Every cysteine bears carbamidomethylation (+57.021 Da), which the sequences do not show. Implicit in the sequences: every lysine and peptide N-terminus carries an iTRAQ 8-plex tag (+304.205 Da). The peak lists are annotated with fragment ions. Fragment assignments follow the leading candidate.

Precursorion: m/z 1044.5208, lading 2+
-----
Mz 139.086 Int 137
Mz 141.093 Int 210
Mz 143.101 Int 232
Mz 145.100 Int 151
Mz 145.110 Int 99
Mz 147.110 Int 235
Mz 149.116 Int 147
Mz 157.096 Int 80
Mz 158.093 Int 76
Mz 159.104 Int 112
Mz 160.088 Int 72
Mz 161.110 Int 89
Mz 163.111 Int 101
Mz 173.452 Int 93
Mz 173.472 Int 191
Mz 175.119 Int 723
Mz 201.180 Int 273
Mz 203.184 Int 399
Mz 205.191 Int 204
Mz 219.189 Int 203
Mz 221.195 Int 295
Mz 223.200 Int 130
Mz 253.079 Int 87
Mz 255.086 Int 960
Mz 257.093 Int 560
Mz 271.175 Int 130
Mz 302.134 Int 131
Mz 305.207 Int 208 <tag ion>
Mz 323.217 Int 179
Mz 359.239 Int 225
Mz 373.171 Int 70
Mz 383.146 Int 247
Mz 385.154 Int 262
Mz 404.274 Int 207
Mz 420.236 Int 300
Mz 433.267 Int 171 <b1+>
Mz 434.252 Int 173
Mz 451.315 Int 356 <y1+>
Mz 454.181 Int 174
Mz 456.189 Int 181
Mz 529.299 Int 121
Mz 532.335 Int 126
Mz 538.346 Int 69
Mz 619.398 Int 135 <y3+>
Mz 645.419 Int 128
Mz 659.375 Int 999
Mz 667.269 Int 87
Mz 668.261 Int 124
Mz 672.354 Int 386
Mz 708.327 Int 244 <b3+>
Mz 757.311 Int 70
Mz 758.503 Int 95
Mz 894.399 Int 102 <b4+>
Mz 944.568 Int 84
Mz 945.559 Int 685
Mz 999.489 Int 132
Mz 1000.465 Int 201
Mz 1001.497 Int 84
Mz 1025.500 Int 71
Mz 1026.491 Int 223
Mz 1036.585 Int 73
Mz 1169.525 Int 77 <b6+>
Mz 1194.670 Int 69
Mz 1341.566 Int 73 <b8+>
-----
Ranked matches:
* QCDWFQGDQPAK | high
Elemental formula: C78[13C]14H138N24[15N]2O27S
Intensity explained: 10%
Bonds covered: 7 of 11
Measured neutral mass: 2087.027 Da

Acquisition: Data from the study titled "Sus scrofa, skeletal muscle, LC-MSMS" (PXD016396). This sample is of Sus scrofa domesticus origin. The proteins had been digested by trypsin. Fragment spectra were generated by HCD and measured on Orbitrap Fusion.